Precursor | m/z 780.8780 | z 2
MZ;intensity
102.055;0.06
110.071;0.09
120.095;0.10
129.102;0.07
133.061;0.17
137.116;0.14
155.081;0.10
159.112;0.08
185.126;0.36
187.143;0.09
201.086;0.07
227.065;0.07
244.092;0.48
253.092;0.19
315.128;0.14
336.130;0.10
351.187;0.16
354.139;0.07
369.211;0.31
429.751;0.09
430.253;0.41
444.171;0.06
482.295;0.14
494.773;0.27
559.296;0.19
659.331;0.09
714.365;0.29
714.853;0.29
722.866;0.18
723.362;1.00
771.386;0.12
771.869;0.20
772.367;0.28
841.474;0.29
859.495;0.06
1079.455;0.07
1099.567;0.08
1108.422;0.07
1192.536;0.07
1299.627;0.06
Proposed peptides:
1. DQAEEEPNR[+10.0083]IPSR[+10.0083]: confident, 99%
Modifications: a heavy SILAC label on R9 and a heavy SILAC label on R13 | Formula: C50[13C]12H101N13[15N]8O25 | Precursor mass error: -1.8 ppm | Bond coverage: 9 of 12 | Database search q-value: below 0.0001 | Protein: Mediator of DNA damage checkpoint protein 1 (MDC1, Q14676) | Organism: Homo sapiens | Neutral mass: 1559.741 Da
Marked peaks:
m/z 723.36: y12²⁺
m/z 244.09: b2
m/z 430.25: y7²⁺
m/z 185.13: y1
m/z 369.21: y3
m/z 714.37: y12-H2O²⁺
m/z 714.85: y12-NH3²⁺
m/z 772.37: prec-NH3²⁺
m/z 494.77: y8²⁺
m/z 771.87: prec-H2O²⁺
m/z 559.30: y9²⁺
m/z 315.13: b3
m/z 482.30: y4
m/z 659.33: y11²⁺
m/z 1099.57: y9-H2O
m/z 1192.54: b10
m/z 201.09: internal AE
m/z 227.07: b2-NH3
m/z 1079.46: b9
m/z 859.50: y7
m/z 444.17: b4
m/z 102.06: imm(E)

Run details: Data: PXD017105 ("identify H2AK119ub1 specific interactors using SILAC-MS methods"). The sample is from Homo sapiens. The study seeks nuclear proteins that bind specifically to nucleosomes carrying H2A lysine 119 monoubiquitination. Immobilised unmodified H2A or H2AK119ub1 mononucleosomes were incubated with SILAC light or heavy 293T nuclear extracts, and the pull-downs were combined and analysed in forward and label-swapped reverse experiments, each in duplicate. Recorded for this sample: strain: HEK293T; material: nuclear extract pull-down; extract: mononucleosome pull-down, in-gel digest; bait: H2AK119ub1 mononucleosome and unmodified H2A mononucleosome mixed. The digest was prepared with trypsin. Fragmentation by HCD; spectra measured on Q Exactive.